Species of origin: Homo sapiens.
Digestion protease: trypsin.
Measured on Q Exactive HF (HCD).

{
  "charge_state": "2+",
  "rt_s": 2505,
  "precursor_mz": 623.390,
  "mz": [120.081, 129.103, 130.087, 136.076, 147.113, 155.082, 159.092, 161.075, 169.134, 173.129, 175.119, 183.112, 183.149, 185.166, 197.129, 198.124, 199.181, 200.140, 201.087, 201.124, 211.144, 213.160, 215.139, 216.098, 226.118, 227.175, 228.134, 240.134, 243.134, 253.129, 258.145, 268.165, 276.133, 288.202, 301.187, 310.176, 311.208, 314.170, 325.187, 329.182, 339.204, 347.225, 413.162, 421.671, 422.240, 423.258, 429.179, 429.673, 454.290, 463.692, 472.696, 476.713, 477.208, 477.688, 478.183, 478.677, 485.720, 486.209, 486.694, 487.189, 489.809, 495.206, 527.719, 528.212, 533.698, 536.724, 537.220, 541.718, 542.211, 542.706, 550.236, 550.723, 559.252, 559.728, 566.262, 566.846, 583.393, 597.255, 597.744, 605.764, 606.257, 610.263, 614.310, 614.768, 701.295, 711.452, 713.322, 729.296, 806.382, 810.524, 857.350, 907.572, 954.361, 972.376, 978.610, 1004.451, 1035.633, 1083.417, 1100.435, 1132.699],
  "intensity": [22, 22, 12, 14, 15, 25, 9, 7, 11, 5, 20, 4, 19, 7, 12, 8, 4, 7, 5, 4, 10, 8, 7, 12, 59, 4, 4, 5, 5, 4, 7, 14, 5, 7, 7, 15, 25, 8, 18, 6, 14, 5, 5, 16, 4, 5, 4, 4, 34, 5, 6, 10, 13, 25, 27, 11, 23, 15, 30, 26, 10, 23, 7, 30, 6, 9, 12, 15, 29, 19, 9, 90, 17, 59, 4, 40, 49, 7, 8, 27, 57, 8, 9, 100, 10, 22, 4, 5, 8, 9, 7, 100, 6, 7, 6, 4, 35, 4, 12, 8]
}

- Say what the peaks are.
  175.119 → y1 +R
288.202 → y2 +L
583.393 → y5 +PVV
711.452 → y6 +Q
810.524 → y7 +V
907.572 → y8 +P
454.290 → y8^2
978.610 → y9 +A
489.809 → y9^2
1035.633 → y10 +G
566.846 → y11^2 +P
211.144 → b2 +IP
268.165 → b3 +G
339.204 → b4 +A
183.149 → a2
311.208 → a4
226.118 → internal PGA
325.187 → internal PVQ
422.240 → internal PVQP

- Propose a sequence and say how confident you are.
  IPGAPVQPVVLR
Estimated probability: 0.99

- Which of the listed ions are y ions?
  y1, y2, y5, y6, y7, y8, y9, y10 and y11.

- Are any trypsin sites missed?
  Zero.

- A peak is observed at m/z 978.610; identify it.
  The identity of the m/z 978.610 peak is y9: the last 9 residues (APVQPVVLR), charge 1+.